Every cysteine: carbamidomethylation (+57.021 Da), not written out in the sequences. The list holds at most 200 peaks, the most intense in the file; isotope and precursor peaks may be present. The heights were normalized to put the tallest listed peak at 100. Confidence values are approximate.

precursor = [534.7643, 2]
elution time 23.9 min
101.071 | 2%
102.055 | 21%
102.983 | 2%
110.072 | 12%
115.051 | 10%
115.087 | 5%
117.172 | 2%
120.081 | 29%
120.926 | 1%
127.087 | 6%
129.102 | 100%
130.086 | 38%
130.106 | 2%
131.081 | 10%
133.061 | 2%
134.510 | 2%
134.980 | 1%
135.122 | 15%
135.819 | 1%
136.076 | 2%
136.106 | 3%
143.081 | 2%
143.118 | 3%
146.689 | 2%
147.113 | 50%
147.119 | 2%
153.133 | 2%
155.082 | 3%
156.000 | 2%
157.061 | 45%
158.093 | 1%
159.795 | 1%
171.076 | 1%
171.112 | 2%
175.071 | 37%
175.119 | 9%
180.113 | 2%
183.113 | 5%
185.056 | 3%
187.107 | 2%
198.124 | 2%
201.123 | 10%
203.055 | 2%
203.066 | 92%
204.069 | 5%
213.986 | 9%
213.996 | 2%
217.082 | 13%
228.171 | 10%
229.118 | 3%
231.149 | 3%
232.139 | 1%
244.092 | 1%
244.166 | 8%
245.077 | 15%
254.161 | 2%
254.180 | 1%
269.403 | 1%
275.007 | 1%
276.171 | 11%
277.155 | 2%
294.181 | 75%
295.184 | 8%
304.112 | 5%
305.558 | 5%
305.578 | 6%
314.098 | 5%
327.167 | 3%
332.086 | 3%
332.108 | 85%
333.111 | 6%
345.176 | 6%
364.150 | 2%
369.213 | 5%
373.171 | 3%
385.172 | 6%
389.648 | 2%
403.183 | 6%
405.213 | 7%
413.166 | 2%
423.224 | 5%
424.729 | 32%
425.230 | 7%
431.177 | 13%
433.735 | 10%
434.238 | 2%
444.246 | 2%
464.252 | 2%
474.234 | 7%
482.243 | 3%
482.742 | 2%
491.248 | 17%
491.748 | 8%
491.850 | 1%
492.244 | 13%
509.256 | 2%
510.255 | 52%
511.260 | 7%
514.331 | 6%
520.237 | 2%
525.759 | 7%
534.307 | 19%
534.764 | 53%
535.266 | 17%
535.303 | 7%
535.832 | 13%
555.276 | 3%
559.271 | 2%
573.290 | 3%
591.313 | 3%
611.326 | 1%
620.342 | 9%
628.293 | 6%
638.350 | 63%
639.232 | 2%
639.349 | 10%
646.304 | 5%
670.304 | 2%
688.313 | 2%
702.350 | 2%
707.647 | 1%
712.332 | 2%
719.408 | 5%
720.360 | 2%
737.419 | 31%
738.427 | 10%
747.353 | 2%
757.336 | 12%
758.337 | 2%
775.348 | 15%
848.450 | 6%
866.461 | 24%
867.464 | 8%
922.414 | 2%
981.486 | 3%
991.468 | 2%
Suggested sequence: SDEVKSEFK - 99%
Modifications: none
Molecular formula: C46H73N11O18
Calculated monoisotopic mass: 1067.5135 Da
Precursor mass error: +0.5 ppm
Share of listed intensity explained: 79%
Bond coverage: 8 of 8
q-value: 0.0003
Protein: Collagen alpha-1(XII) chain (Col12a1, Q60847)
Taxon: Mus musculus
Observed mass: 1067.514 Da
Termini: one end was not made by the enzyme
Order taken from the database: none
Peak labels: [(102.055, "immonium E"), (120.081, "immonium F"), (129.102, "y(1)-H2O+"), (130.086, "y(1)-NH3+"), (130.106, "y(1)-H2O+ M+1"), (147.113, "y(1)+"), (175.071, "a(2)+"), (185.056, "b(2)-H2O+"), (201.123, "internal EV-CO"), (203.066, "b(2)+"), (204.069, "b(2)+ M+1"), (217.082, "internal SE"), (228.171, "internal VK"), (229.118, "internal EV"), (245.077, "internal DE"), (276.171, "y(2)-H2O+"), (277.155, "y(2)-NH3+"), (294.181, "y(2)+"), (295.184, "y(2)+ M+1"), (304.112, "a(3)+"), (314.098, "b(3)-H2O+"), (327.167, "internal KSE-H2O"), (332.108, "b(3)+"), (333.111, "b(3)+ M+1"), (345.176, "internal KSE"), (364.150, "internal SEF"), (369.213, "y(6)++"), (403.183, "a(4)+"), (405.213, "y(3)-H2O+"), (413.166, "b(4)-H2O+"), (423.224, "y(3)+"), (424.729, "y(7)-H2O++"), (425.230, "y(7)-H2O++ M+1"), (431.177, "b(4)+"), (433.735, "y(7)++"), (434.238, "y(7)++ M+1"), (444.246, "internal EVKS"), (482.243, "y(8)-H2O++"), (482.742, "y(8)-H2O++ M+1"), (491.248, "y(8)++"), (491.748, "y(8)++ M+1"), (492.244, "y(4)-H2O+"), (510.255, "y(4)+"), (511.260, "y(4)+ M+1"), (525.759, "precursor-H2O++"), (534.764, "precursor++"), (535.266, "precursor++ M+1"), (559.271, "b(5)+"), (620.342, "y(5)-H2O+"), (628.293, "b(6)-H2O+"), (638.350, "y(5)+"), (639.349, "y(5)+ M+1"), (646.304, "b(6)+"), (719.408, "y(6)-H2O+"), (737.419, "y(6)+"), (738.427, "y(6)+ M+1"), (747.353, "a(7)+"), (757.336, "b(7)-H2O+"), (758.337, "b(7)-H2O+ M+1"), (775.348, "b(7)+"), (848.450, "y(7)-H2O+"), (866.461, "y(7)+"), (867.464, "y(7)+ M+1"), (922.414, "b(8)+"), (981.486, "y(8)+")]

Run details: Derived from Mus musculus. Recorded for this sample: treatment: pulsed SILAC heavy lysine diet. Proteins were subjected to digestion with trypsin. Fragmentation = HCD.